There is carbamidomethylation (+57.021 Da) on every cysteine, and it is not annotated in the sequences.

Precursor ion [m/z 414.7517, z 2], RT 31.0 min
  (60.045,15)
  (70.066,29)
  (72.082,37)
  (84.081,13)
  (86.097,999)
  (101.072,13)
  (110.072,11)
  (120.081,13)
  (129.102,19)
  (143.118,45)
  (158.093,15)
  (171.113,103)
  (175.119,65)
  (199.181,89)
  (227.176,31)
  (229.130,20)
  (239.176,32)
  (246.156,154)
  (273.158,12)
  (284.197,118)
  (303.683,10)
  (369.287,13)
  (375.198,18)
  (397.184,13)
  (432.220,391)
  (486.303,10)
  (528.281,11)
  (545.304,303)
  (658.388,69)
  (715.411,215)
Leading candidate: LGLIGEAR [confident, 99%]
Monoisotopic mass: 827.4865 Da | Matched intensity: 92% | Cleavages seen: 7 of 7 | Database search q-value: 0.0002
Assignments:
- L/I immonium, 86.10
- y4, 432.22
- y5, 545.30
- y7, 715.41
- y2, 246.16
- b3, 284.20
- b2, 171.11
- int(LI-CO), 199.18
- y6, 658.39
- y1, 175.12
- a2, 143.12
- int(LI), 227.18
- y2-NH3, 229.13
- y3, 375.20
- y1-NH3, 158.09
- y5++, 273.16
- y5-NH3, 528.28

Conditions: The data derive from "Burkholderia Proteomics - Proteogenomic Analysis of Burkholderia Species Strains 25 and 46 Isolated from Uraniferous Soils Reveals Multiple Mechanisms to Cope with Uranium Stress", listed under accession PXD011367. The biological source of the sample is Burkholderia sp. H5.7(2011). Sample details: strain: SRS-46; genome: SAMN08567954; material: cells; treatment: uranyl nitrate; dose: 1000 µM uranium; time: 1 day; medium: 4 M medium with 0.04% yeast extract. Peptides were produced with trypsin as the protease. Acquired on Q Exactive.